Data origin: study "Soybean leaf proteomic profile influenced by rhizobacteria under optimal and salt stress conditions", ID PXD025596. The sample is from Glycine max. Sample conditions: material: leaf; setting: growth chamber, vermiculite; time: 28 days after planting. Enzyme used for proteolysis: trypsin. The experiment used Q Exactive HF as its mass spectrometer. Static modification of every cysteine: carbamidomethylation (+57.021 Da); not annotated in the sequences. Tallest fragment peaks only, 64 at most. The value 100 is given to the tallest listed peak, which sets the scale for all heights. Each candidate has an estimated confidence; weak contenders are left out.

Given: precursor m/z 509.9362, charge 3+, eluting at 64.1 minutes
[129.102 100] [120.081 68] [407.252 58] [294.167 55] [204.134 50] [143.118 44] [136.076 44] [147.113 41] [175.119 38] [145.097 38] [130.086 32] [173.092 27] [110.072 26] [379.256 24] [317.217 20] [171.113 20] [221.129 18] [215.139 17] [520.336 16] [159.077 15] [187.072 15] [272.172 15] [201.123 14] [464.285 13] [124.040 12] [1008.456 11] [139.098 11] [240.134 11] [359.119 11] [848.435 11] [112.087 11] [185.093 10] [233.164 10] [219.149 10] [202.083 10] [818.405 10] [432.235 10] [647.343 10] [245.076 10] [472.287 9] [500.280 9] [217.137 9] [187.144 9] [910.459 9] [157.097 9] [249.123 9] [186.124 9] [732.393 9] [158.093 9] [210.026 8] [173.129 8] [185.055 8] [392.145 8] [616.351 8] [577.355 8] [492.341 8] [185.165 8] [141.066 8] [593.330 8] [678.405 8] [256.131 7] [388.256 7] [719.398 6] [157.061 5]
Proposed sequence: RHIIGENDEFIGK
Conf.: 50%
Other contenders: RHIIGENDEFLGK (50%)
Precursor neutral mass: 1526.787 Da
Peak identities (first sequence): [(147.11, "y1"), (204.13, "y2"), (317.22, "y3"), (464.29, "y4"), (593.33, "y5"), (1008.46, "y9"), (294.17, "b2"), (407.25, "b3"), (520.34, "b4"), (577.36, "b5"), (129.10, "y1-H2O"), (130.09, "y1-NH3"), (186.12, "y2-H2O"), (379.26, "a3"), (492.34, "a4"), (359.12, "END internal"), (392.15, "DEF internal"), (110.07, "H immonium"), (112.09, "R-NH3 immonium"), (120.08, "F immonium")]